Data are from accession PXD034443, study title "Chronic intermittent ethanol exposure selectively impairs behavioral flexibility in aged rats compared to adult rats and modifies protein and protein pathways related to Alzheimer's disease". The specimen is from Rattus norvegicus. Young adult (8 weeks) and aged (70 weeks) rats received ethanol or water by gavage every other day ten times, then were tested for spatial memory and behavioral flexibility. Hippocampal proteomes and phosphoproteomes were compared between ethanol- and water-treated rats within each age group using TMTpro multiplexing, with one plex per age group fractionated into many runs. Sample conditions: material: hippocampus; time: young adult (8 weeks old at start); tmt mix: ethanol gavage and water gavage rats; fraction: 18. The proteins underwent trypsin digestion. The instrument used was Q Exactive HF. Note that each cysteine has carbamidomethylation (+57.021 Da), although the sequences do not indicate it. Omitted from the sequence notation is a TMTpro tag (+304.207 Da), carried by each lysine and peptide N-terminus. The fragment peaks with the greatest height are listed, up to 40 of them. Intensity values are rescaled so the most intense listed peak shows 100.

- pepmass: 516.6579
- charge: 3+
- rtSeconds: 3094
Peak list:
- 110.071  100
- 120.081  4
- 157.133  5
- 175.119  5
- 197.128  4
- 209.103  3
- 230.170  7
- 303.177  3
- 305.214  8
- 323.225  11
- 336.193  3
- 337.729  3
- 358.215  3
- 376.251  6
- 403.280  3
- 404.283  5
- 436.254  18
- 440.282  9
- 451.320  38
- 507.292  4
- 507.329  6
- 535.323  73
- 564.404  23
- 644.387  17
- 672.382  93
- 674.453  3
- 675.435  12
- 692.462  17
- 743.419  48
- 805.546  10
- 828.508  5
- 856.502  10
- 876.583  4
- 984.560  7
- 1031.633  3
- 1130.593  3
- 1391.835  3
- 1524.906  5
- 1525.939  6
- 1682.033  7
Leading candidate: MVHAIQIK - confident, 99%
Mods: only the fixed ones | Formula: C58[13C]14H124N14[15N]4O16S | Intensity explained: 84% | Backbone bonds with an ion: 7 of 7 | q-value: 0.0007 | Organism: Rattus norvegicus | Precursor neutral mass: 1546.952 Da | Termini: one end was not made by the enzyme | Residues whose order the peaks leave open: none
Ion assignments: [(451.320, "y1"), (564.404, "y2"), (692.462, "y3"), (805.546, "y4"), (403.280, "y4(2+)"), (876.583, "y5"), (507.329, "y6(2+)"), (436.254, "b1"), (535.323, "b2"), (672.382, "b3"), (743.419, "b4"), (856.502, "b5"), (984.560, "b6"), (674.453, "y3-18"), (675.435, "y3-17"), (644.387, "a3"), (828.508, "a5"), (209.103, "int(HA)"), (110.071, "immonium H"), (305.214, "tag ion")]